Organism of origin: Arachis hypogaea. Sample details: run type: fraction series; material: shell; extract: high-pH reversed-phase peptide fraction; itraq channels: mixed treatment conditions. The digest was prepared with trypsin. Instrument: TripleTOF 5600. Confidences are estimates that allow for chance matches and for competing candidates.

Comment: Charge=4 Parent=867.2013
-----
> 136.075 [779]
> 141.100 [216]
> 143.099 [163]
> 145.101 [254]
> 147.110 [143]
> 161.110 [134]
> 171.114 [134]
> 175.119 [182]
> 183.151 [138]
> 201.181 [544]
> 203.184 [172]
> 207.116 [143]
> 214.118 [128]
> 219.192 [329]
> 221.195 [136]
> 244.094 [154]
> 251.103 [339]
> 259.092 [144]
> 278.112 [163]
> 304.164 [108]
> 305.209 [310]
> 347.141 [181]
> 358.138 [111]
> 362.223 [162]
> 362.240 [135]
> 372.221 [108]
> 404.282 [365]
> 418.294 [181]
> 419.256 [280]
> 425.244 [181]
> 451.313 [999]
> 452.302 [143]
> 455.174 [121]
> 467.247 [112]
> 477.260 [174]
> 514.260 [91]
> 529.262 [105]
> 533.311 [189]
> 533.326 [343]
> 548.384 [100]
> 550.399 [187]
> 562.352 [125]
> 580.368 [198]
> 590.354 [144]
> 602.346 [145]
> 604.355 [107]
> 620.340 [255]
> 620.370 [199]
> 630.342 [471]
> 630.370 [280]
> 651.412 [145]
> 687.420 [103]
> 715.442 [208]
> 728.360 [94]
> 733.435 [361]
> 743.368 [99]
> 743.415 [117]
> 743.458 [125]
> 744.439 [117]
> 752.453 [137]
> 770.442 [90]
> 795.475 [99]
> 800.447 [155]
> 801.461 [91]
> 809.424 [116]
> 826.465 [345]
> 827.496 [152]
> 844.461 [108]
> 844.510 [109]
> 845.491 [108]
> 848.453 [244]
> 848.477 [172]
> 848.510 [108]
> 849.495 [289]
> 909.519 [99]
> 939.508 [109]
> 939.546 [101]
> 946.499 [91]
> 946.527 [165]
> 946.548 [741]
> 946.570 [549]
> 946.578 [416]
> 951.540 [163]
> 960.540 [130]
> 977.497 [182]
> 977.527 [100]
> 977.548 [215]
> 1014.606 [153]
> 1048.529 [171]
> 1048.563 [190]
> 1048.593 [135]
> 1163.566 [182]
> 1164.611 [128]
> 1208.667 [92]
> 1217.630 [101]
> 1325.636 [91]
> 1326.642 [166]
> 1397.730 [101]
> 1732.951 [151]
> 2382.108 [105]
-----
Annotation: 451.313 is y1 +K[+304.2054] | 550.399 is y2 +V | 795.475 is y4 +NM | 909.519 is y5 +N | 1208.667 is y8 +GEL | 362.240 is b1 +[+304.2054]-G | 419.256 is b2 +G | 630.342 is b4 +PN | 1014.606 is b8 | 1732.951 is y13-H2O | 826.465 is b6-H2O | 939.546 is b7-H2O
Shortlist: {"[+304.2054]-GGPNLTLGADGTENNENVLSGELNNMVK[+304.2054]": "90%", "[+304.2054]-VESIDEANYAYNYSVVGGVALPPTAEK[+304.2054] isolated at M+1": "5%"}
Formula: C131[13C]14H241N41[15N]2O52S
Theoretical neutral mass: 3464.7667 Da
Intensity explained: 16%
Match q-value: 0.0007
Neutral mass: 3464.776 Da